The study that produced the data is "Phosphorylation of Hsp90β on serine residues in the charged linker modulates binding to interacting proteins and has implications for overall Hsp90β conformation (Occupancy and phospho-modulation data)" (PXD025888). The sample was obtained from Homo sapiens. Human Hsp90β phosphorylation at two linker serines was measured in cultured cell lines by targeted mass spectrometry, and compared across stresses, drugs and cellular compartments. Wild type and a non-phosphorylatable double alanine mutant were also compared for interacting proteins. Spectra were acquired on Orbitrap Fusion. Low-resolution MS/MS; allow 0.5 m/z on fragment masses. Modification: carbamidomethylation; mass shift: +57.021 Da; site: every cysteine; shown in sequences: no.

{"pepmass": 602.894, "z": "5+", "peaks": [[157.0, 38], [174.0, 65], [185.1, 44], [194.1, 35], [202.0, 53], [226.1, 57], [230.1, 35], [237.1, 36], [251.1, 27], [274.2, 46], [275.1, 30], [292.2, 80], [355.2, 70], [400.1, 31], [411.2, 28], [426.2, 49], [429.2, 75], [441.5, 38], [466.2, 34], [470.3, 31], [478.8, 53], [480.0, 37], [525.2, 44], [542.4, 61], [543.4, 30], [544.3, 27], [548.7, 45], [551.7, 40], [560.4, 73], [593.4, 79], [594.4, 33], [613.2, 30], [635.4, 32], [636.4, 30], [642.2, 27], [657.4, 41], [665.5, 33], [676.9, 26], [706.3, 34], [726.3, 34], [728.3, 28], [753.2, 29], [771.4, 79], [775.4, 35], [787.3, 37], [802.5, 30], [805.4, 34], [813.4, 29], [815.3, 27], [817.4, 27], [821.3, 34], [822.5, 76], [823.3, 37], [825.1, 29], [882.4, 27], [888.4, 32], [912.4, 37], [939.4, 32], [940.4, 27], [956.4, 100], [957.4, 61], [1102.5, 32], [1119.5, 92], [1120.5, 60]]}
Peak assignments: 292.2 [y(2)], 429.2 [y(3)], 542.4 [y(4)], 657.4 [y(5)], 771.4 [y(6)], 956.4 [y(8)], 1119.5 [y(9)], 822.5 [y(14)^2], 613.2 [y(16)^3], 642.2 [y(17)^3], 775.4 [y(22)^3], 202.0 [b(2)], 274.2 [y(2)-H2O], 411.2 [y(3)-H2O], 882.4 [y(7)-NH3], 813.4 [y(14)-H2O^2], 728.3 [b(7)-NH3], 174.0 [a(2)], 957.4 [y(8)+i]
Matches:
1. NSSYVHGGVDASGK[Label:13C(6)15N(2)]PQEAVYGQNDIHHK[Label:13C(6)15N(2)] | very high
Elemental formula: C116[13C]12H192N36[15N]4O44
Theoretical neutral mass: 3009.4300 Da
Intensity explained: 38%
Bond coverage: 12 of 27
Protein: Ras GTPase-activating protein-binding protein 2 (G3BP2, Q9UN86)
Position in protein: 37-64